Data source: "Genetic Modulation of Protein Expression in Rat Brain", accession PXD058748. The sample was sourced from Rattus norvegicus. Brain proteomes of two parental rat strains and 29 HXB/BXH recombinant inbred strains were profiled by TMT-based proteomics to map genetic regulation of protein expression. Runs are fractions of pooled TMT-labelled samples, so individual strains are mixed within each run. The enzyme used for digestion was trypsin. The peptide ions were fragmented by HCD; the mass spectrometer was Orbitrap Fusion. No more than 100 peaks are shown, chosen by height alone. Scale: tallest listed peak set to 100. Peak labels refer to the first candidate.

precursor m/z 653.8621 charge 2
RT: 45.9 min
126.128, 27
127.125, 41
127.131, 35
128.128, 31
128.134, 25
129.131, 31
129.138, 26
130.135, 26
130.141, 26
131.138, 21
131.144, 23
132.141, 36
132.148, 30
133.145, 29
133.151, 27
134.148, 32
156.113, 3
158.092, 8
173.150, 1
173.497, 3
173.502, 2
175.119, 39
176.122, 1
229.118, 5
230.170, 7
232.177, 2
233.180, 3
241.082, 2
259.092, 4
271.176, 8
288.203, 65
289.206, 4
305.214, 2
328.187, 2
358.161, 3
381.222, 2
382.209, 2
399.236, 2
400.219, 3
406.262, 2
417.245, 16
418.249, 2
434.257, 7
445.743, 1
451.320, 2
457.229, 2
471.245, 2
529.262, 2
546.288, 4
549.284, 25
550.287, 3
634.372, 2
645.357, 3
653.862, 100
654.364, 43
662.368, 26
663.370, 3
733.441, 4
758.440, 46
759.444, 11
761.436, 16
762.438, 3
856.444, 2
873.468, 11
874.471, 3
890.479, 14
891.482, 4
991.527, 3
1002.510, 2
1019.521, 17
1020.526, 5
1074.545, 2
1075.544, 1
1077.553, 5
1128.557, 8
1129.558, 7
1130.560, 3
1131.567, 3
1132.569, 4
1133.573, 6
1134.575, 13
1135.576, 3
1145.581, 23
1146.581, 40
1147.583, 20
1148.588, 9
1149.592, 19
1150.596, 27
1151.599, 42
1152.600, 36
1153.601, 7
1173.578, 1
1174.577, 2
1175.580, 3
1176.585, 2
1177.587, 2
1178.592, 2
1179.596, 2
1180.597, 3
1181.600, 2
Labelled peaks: {"175.119": "y1", "288.203": "y2", "417.245": "y3", "546.288": "y4", "645.357": "y5", "758.440": "y6", "873.468": "y7", "434.257": "b1", "549.284": "b2", "662.368": "b3", "761.436": "b4", "890.479": "b5", "1019.521": "b6", "158.092": "y1-NH3", "271.176": "y2-NH3", "399.236": "y3-H2O", "400.219": "y3-NH3", "529.262": "y4-NH3", "856.444": "y7-NH3", "406.262": "a1", "634.372": "a3", "733.441": "a4", "991.527": "a6", "653.862": "precursor++", "229.118": "int DL", "241.082": "int EE-H2O", "259.092": "int EE", "328.187": "int DLV", "358.161": "int VEE", "457.229": "int DLVE", "471.245": "int LVEE", "305.214": "whole tag", "126.128": "reporter", "127.125": "reporter", "127.131": "reporter", "128.128": "reporter", "128.134": "reporter", "129.131": "reporter", "129.138": "reporter", "130.135": "reporter", "130.141": "reporter", "131.138": "reporter", "131.144": "reporter", "132.141": "reporter", "132.148": "reporter", "133.145": "reporter", "133.151": "reporter", "134.148": "reporter", "176.122": "y1 isotope", "289.206": "y2 isotope", "418.249": "y3 isotope", "550.287": "b2 isotope", "654.364": "precursor++ isotope", "663.370": "b3 isotope", "759.444": "y6 isotope", "762.438": "b4 isotope", "874.471": "y7 isotope", "891.482": "b5 isotope", "1020.526": "b6 isotope"}
Top candidate: (tmtpro)-EDLVEEIR
Reliability: very strong
Other possibilities: n/a
Matched intensity: 75%
Observed mass: 1305.710 Da